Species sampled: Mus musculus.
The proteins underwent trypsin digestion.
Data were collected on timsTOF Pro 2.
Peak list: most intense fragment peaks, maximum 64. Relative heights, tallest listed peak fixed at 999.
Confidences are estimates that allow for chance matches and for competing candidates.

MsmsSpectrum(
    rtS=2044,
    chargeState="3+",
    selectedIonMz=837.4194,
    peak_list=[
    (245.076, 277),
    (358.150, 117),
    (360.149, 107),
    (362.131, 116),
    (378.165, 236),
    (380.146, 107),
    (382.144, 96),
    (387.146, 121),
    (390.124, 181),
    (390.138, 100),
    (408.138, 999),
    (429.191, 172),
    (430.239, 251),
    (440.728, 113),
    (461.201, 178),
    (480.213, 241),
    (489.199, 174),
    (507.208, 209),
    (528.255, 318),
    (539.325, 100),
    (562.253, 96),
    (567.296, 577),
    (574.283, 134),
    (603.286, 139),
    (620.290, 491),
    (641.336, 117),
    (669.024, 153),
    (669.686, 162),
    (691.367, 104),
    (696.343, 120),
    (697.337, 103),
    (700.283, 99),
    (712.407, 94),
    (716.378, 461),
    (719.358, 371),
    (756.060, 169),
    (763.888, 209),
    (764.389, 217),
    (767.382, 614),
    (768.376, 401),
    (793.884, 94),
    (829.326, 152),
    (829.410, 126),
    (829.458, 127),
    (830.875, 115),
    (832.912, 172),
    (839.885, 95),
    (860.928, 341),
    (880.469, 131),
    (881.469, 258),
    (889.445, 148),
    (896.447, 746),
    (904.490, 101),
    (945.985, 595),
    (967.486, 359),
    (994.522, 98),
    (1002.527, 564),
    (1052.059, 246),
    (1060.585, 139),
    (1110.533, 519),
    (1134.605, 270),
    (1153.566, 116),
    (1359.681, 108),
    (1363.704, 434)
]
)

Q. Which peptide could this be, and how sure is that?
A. EDYVLVAGHYPIWSIAEHGPTR (confidence 0.99)

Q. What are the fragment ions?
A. 408.138: b3, 896.447: y16 2+, 767.382: y7, 945.985: y17 2+, 567.296: y5, 1002.527: y18 2+, 620.290: b5, 1363.704: y12, 719.358: b6, 967.486: y9, 860.928: y15 2+, 245.076: b2, 430.239: y4, 1052.059: y19 2+, 378.165: DYV internal, 764.389: y13 2+ isotope, 507.208: b4, 763.888: y13 2+, 390.124: b3-H2O, 489.199: b4-H2O, 756.060: y20 3+, 574.283: b10 2+, 880.469: y8, 829.410: b8-H2O, 696.343: y6, 358.150: GHY internal, 1153.566: y10, 440.728: y8 2+, 380.146: a3, 691.367: a6